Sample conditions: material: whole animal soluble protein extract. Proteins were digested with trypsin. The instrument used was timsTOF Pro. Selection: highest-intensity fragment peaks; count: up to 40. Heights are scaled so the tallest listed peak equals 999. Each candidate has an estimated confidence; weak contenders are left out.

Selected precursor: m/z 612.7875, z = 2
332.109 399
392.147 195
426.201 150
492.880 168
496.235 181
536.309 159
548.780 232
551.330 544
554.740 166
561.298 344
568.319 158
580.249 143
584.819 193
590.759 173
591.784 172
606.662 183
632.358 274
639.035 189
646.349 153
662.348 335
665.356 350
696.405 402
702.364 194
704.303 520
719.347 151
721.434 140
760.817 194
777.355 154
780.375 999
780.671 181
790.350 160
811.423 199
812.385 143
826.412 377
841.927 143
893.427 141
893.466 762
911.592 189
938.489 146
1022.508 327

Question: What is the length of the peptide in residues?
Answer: 10 residues.

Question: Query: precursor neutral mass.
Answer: Using (m/z − 1.00728) × 2, the mass is 1223.560 Da.

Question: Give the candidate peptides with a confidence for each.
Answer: SDEIDEFLEK
Confidence in the match: 99%

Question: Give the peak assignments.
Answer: 332.109 = b3, 392.147 = int DEF, 536.309 = y4, 665.356 = y5, 780.375 = y6, 893.466 = y7, 1022.508 = y8

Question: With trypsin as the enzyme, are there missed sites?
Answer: There are none.

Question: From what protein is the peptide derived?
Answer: BOP1 N-terminal domain-containing protein (XAT740_LOCUS52313, A0A816DDS1, Adineta ricciae), residues 60 to 69; number of other genes with the same peptide: 6.